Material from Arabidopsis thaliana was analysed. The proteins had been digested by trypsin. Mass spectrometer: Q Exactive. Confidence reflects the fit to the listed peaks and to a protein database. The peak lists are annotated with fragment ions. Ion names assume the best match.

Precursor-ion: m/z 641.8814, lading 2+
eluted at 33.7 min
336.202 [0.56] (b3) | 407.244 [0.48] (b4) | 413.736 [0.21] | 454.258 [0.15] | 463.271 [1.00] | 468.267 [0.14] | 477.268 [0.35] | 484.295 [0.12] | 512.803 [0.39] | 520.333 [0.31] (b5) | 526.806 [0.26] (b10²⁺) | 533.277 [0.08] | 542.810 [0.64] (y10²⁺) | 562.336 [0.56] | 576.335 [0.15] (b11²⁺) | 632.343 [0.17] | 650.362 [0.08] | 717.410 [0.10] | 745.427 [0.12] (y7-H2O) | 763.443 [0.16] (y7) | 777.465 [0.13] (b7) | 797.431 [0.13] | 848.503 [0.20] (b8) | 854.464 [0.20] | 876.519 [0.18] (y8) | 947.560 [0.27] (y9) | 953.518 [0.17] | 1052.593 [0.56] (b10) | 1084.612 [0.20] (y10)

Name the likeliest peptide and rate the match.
{"VVHAIKEAFGVL": "very strong"}

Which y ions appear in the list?
y7, y8, y9 and y10.

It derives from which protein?
Red chlorophyll catabolite reductase, chloroplastic (RCCR, Q8LDU4), residues 308 to 319; the same sequence is also encoded elsewhere (other genes: 2).

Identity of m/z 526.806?
That peak, m/z 526.806, is b10²⁺: the first 10 residues (VVHAIKEAFG), charge 2+.